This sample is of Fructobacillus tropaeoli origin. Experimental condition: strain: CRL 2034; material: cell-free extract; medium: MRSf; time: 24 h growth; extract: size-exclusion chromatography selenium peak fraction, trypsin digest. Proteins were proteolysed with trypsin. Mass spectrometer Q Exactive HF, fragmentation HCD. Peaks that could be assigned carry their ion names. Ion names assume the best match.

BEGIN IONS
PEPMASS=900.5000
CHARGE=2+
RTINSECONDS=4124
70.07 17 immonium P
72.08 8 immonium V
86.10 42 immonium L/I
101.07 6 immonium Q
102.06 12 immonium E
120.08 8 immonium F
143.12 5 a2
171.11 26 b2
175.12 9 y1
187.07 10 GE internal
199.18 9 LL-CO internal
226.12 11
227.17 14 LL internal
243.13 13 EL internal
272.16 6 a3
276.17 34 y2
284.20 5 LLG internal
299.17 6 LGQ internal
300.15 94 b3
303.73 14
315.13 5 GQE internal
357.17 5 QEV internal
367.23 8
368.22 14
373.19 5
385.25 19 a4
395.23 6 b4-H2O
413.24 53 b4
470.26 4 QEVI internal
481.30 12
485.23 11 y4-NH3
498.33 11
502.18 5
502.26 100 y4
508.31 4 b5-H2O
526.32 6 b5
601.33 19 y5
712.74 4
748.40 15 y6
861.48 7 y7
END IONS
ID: LGELLGQEVIFVPETR
Confidence: 0.99
Mods: none
Calculated monoisotopic mass: 1798.9829 Da
Intensity explained: 87%
Bond coverage: 10 of 15
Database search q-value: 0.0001
Species: Fructobacillus tropaeoli
Neutral mass: 1798.985 Da